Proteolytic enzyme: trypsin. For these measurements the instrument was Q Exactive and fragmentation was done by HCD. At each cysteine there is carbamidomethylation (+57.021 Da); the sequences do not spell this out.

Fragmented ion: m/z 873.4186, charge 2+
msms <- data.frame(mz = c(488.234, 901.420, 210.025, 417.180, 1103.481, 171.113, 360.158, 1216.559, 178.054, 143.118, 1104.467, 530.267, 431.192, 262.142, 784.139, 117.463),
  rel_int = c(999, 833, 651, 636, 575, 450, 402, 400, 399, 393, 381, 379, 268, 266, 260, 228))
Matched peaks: 262.142: y2 +DK | 488.234: y4 +PE | 901.420: y9 | 1103.481: y11 +SD | 1216.559: y12 +I | 171.113: b2 +AV | 417.180: b4 +MD | 530.267: b5 +L | 143.118: a2 | 360.158: internal-MDL
Rank 1: AVMDLISDPSAGTPEDK
Est. probability: 0.90
Close rivals: -
Mods: none | Elemental formula: C73H120N18O29S | Theoretical neutral mass: 1744.8189 Da | Precursor error: +2.1 ppm | Intensity explained: 71% | Precursor neutral mass: 1744.823 Da